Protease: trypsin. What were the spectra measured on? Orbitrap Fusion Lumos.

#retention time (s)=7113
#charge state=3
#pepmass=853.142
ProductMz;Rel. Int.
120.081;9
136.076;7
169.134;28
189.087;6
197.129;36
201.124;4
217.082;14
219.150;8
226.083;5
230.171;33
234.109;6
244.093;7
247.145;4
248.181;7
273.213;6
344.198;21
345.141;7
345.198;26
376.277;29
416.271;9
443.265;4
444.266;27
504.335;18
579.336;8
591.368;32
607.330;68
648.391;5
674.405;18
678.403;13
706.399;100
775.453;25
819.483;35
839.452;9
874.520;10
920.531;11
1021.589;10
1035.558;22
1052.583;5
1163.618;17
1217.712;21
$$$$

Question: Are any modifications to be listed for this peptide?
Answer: Yes. Modification entry: a TMT 6/10/11-plex tag on the N-terminus, oxidation on M15 and a TMT 6/10/11-plex tag on K18.

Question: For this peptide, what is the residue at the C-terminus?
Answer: K (lysine).

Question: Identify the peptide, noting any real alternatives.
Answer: [TMT6plex]-DVYVITDQIPVFVTM[Oxidation]SQK[TMT6plex] (very high)

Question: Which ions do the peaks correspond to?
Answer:
376.277	y1
504.335	y2
591.368	y3
839.452	y5
345.198	b1
444.266	b2
607.330	b3
706.399	b4
819.483	b5
920.531	b6
1035.558	b7
1163.618	b8
674.405	y4-CH4SO
775.453	y5-CH4SO
874.520	y6-CH4SO
1021.589	y7-CH4SO
1217.712	y9-CH4SO
416.271	a2
579.336	a3
678.403	a4
169.134	internal PV-CO
189.087	internal TD-CO
197.129	internal PV
201.124	internal VT
217.082	internal TD
219.150	internal VF-CO
244.093	internal DQ
247.145	internal VF
344.198	internal PVF
345.141	internal TDQ
443.265	internal PVFV
120.081	immonium F
136.076	immonium Y
230.171	intact tag